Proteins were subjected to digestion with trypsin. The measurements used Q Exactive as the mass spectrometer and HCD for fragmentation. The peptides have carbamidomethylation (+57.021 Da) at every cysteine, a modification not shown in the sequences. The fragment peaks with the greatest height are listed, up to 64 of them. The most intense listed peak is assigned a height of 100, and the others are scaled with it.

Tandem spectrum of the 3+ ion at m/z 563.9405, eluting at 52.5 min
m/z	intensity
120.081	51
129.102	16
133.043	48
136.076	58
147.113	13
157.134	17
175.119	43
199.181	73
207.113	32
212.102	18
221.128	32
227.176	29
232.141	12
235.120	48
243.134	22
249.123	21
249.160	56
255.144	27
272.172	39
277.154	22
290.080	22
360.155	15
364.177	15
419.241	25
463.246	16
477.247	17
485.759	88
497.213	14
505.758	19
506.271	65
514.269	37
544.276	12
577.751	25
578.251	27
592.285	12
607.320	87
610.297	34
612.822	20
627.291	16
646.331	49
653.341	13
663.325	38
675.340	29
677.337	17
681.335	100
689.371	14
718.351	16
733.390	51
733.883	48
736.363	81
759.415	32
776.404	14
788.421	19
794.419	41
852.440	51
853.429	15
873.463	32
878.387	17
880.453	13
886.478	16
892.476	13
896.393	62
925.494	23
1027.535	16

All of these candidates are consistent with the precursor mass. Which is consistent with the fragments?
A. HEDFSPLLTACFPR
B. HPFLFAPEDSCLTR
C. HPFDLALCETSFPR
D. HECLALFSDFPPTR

The answer is C. Number of matched b and y ions: 3 for A, 2 for B, 12 for C and 1 for D.

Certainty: 99%
Marked peaks: 120.081 (immonium F) | 133.043 (immonium C(cam)) | 175.119 (y_1) | 235.120 (b_2) | 255.144 (y_2-17) | 272.172 (y_2) | 290.080 (internal CE) | 360.155 (internal PFD) | 364.177 (b_3-18) | 419.241 (y_3) | 497.213 (b_4) | 506.271 (y_4) | 544.276 (internal PFDLA) | 592.285 (b_5-18) | 607.320 (y_5) | 610.297 (b_5) | 627.291 (b_11-18^2) | 653.341 (a_6) | 663.325 (b_6-18) | 681.335 (b_6) | 718.351 (y_6-18) | 736.363 (y_6) | 776.404 (b_7-18) | 794.419 (b_7) | 878.387 (y_7-18) | 896.393 (y_7)